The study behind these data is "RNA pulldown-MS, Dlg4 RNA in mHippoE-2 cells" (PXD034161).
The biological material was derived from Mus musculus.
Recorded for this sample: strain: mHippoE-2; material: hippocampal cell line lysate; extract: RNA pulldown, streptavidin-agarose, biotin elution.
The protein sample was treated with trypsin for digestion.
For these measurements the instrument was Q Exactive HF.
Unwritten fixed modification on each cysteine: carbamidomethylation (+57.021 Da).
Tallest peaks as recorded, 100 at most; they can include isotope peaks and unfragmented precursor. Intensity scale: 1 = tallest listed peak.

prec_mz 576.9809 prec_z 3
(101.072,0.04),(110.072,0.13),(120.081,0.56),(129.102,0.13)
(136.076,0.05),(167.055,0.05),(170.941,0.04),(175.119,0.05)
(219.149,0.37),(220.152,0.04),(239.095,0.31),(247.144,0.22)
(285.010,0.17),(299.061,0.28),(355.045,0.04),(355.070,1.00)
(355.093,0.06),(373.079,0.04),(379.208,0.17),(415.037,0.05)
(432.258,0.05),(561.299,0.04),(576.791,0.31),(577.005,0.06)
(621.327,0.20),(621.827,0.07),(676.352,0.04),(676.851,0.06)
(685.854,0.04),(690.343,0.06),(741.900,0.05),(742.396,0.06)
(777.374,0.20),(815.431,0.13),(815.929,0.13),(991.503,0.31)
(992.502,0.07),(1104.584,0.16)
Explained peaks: 101.072 (imm. Q) | 110.072 (imm. H) | 120.081 (imm. F) | 129.102 (y1-18) | 219.149 (a2) | 220.152 (a2 iso1) | 247.144 (b2) | 379.208 (IQH internal) | 432.258 (y3) | 561.299 (y4) | 621.327 (y10^2) | 621.827 (y10^2 iso1) | 676.352 (y11-18^2) | 676.851 (y11-18^2 iso1) | 690.343 (y5) | 741.900 (y12^2) | 742.396 (y12^2 iso1) | 777.374 (y6) | 815.431 (y13^2) | 815.929 (y13^2 iso1) | 991.503 (y8) | 992.502 (y8 iso1) | 1104.584 (y9)
What it could be: {"VFIQHITLSEEERK": "secure"}
Molecular formula: C77H125N21O24
Monoisotopic mass: 1727.9206 Da
Precursor mass error: +0.1 ppm
Matched intensity: 56%
Cleavages seen: 9 of 13
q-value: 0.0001
Species: Mus musculus
Residues whose order the peaks leave open: I3-Q4, T7-L8, E12-K14